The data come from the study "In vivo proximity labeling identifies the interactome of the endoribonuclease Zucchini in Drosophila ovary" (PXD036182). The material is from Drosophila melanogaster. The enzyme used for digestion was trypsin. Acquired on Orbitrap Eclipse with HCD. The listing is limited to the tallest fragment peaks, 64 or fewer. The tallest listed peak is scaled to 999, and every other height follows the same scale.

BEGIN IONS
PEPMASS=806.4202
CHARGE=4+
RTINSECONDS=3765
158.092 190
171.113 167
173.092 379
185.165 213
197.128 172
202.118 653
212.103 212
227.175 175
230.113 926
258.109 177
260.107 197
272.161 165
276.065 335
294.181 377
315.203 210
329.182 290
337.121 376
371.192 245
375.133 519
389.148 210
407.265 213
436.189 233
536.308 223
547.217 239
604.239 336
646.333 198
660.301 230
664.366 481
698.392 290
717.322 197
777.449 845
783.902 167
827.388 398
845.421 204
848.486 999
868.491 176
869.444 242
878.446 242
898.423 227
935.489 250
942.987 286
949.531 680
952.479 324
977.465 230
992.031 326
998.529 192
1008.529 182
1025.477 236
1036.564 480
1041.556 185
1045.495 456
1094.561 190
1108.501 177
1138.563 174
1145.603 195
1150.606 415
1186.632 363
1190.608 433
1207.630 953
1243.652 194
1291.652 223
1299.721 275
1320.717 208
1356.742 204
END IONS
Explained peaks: [(171.113, "int AV"), (173.092, "int AT"), (202.118, "a2"), (212.103, "b2-H2O"), (230.113, "b2"), (258.109, "int QE"), (260.107, "int VC(cam)"), (276.065, "int C(cam)D"), (294.181, "y2"), (329.182, "b3"), (371.192, "int IQE"), (375.133, "int VC(cam)D"), (389.148, "int C(cam)DI"), (407.265, "y3"), (536.308, "y4"), (604.239, "b5"), (664.366, "y5"), (717.322, "b6"), (777.449, "y6"), (848.486, "y7"), (869.444, "b16-H2O++"), (878.446, "b16++"), (949.531, "y8"), (998.529, "y27+++"), (1008.529, "b18++"), (1036.564, "y9"), (1041.556, "y19-NH3++"), (1150.606, "y10"), (1190.608, "y11-NH3"), (1207.630, "y11"), (1320.717, "y12")]
Interpretation: (cam)-TAVC(cam)DIPPRGLKMSATFIGNSTAIQELFK [0.70]
Precursor neutral mass: 3221.652 Da